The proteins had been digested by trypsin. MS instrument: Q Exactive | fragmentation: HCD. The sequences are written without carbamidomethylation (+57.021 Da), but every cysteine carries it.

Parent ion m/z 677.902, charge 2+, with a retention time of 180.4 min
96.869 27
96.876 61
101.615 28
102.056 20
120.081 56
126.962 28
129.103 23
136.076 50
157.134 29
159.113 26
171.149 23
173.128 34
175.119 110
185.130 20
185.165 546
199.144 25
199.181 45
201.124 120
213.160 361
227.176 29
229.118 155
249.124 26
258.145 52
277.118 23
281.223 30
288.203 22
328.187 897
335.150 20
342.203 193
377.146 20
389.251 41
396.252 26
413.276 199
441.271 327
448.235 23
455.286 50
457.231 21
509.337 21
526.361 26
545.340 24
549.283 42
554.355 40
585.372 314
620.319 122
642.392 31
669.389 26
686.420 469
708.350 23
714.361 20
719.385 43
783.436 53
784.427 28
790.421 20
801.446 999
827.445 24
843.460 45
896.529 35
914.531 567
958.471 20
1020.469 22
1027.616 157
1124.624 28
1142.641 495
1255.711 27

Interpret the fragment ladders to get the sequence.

For the precursor at m/z 677.902 in charge state 2+, the neutral mass is 1353.789 Da.

y series, reading in from the C-terminus, initial value water plus a proton (19.018):
y1 175.119: +156.101 = R
y2 288.203: +113.084 = L/I
y3 389.251: +101.048 = T
y5 585.372: +196.121 = a mass that would fit P + V
y6 686.420: +101.048 = T
y7 801.446: +115.026 = D
y8 914.531: +113.085 = L/I
y9 1027.616: +113.085 = L/I
y10 1142.641: +115.025 = D
From the last y ion up to MH+: 212.16 = a mass that would fit L/I + V

For the b series, read from the N-terminus and start from a proton (1.007):
b2 213.160: +212.153 = a mass that would fit L/I + V
b3 328.187: +115.027 = D
b4 441.271: +113.084 = L/I
b5 554.355: +113.084 = L/I

That gives <212.153>DLLDT<196.121>TLR; these steps do not settle the rest. L is written for L/I.

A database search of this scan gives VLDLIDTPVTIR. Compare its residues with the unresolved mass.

212.153 Da is VL, whose residues add up to 212.152.
196.121 Da is PV, whose residues add up to 196.121.
The peptide's calculated mass is 1353.787 Da.

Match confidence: 99%
Peak identities:
- y(1), 175.119
- y(2), 288.203
- y(3), 389.251
- y(5), 585.372
- y(6), 686.420
- y(7), 801.446
- y(8), 914.531
- y(9), 1027.616
- y(10), 1142.641
- b(2), 213.160
- b(3), 328.187
- b(4), 441.271
- b(5), 554.355
- y(7)-H2O, 783.436
- y(7)-NH3, 784.427
- y(8)-H2O, 896.529
- y(10)-H2O, 1124.624
- a(2), 185.165
- a(4), 413.276
- a(5), 526.361
- VT-CO internal, 173.128
- LI-CO internal, 199.181
- VT internal, 201.124
- LI internal, 227.176
- LD internal, 229.118
- LDL internal, 342.203
- LDLI internal, 455.286
- DLID internal, 457.231